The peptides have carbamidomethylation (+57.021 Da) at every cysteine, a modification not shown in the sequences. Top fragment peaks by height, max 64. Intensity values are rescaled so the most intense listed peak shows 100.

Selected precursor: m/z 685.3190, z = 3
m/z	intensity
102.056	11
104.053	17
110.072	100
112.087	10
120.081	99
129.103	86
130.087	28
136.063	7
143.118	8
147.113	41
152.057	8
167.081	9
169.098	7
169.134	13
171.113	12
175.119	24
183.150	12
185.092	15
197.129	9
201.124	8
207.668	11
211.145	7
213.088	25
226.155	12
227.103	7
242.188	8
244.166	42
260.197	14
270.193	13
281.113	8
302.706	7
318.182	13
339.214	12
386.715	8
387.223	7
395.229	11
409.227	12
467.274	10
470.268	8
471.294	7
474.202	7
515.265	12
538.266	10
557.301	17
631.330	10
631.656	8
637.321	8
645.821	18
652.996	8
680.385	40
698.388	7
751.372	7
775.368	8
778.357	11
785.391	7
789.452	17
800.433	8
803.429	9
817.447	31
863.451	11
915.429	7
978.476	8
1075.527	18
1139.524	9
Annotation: 104.053 imm(M); 110.072 imm(H); 112.087 imm(R-NH3); 120.081 imm(F); 129.103 y(1)-H2O; 130.087 y(1)-NH3; 147.113 y(1); 185.092 internal PD-CO; 213.088 internal PD; 242.188 y(2)-H2O; 260.197 y(2); 270.193 b(2); 339.214 b(3)-H3PO4; 409.227 b(7)-H3PO4 2+; 467.274 b(4)-H3PO4; 474.202 internal PDFN; 515.265 b(9)-H3PO4 2+; 645.821 b(11)-H3PO4 2+; 680.385 b(6)-H3PO4; 778.357 b(6); 817.447 b(7)-H3PO4; 863.451 y(8)-CH4SO; 915.429 b(7); 978.476 y(9)-CH4SO; 1075.527 y(10)-CH4SO; 1139.524 y(10)
Candidate peptides:
1) RLS(+79.97)QVNHPDFNM(+15.99)AGMLK | 0.50
2) RLS(+79.97)QVNHPDFNMAGM(+15.99)LK | 0.45
Protein match: Polarized growth protein Boi2 (NCU06648, Q7S7I3)
Protein positions: 583-599
Taxon: Neurospora crassa

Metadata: Derived from Neurospora crassa. Digestion enzyme: trypsin. Data acquired on Q Exactive.